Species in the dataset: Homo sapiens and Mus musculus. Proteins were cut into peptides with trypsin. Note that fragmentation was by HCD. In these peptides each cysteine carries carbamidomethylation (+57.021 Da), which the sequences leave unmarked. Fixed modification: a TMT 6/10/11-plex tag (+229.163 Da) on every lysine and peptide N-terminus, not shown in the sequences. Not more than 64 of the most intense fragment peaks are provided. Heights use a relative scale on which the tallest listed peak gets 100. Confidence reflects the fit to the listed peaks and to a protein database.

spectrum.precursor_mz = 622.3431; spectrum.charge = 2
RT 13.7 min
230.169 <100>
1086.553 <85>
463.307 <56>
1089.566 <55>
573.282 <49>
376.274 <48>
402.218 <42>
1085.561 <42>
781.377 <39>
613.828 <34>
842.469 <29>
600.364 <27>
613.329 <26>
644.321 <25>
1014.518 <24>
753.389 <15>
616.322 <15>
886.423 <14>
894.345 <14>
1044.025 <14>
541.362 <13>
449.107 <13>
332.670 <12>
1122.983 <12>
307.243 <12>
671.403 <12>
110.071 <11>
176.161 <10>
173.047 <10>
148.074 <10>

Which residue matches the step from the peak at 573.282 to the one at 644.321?
Difference 71.039, in line with alanine (A) (residue mass 71.037).

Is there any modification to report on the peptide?
None to report.

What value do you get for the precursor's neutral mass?
1242.672 Da, the result of (m/z minus 1.00728) times 2.

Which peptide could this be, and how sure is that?
* GDGNAHSK (confidence 99%)

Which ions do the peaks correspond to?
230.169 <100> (intact tag)
1086.553 <85> (n/a)
463.307 <56> (y2)
1089.566 <55> (n/a)
573.282 <49> (b4)
376.274 <48> (y1)
402.218 <42> (b2)
1085.561 <42> (n/a)
781.377 <39> (b6)
613.828 <34> (parent-NH3++)
842.469 <29> (y6)
600.364 <27> (y3)
613.329 <26> (n/a)
644.321 <25> (b5)
1014.518 <24> (n/a)
753.389 <15> (n/a)
616.322 <15> (a5)
886.423 <14> (n/a)
894.345 <14> (n/a)
1044.025 <14> (n/a)
541.362 <13> (n/a)
449.107 <13> (n/a)
332.670 <12> (n/a)
1122.983 <12> (n/a)
307.243 <12> (n/a)
671.403 <12> (y4)
110.071 <11> (H immonium)
176.161 <10> (n/a)
173.047 <10> (n/a)
148.074 <10> (n/a)

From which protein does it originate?
Pumilio homolog 3 (PUM3, Q15397, Homo sapiens), residues 465 to 472 (shared; other genes: 1).